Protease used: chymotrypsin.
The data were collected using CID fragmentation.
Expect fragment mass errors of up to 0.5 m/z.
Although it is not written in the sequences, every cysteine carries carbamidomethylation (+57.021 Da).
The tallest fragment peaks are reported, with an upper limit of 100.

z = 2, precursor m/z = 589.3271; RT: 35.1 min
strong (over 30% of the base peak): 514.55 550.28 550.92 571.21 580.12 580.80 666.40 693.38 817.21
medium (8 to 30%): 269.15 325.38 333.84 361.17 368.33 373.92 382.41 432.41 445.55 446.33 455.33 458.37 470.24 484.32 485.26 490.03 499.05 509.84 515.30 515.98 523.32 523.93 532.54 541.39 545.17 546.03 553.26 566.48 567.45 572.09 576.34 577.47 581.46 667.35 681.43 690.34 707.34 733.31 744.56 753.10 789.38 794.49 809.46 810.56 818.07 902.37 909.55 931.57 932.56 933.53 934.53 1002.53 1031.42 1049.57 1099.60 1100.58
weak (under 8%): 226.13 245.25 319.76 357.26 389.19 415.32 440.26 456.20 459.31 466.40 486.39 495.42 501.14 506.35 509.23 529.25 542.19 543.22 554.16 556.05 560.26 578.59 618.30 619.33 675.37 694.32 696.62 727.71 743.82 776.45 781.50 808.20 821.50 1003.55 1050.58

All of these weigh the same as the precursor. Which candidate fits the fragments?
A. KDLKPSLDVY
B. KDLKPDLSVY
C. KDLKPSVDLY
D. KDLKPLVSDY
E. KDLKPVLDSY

Option E.

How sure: 0.99
Assigned peaks: 269.15 is y2, 693.38 is y6, 821.50 is y7, 934.53 is y8, 1049.57 is y9, 357.26 is b3, 485.26 is b4, 681.43 is b6, 794.49 is b7, 909.55 is b8, 675.37 is y6-18, 226.13 is b2-18, 776.45 is b7-18, 580.12 is parent-18^2, 486.39 is b4 isotope, 694.32 is y6 isotope, 1050.58 is y9 isotope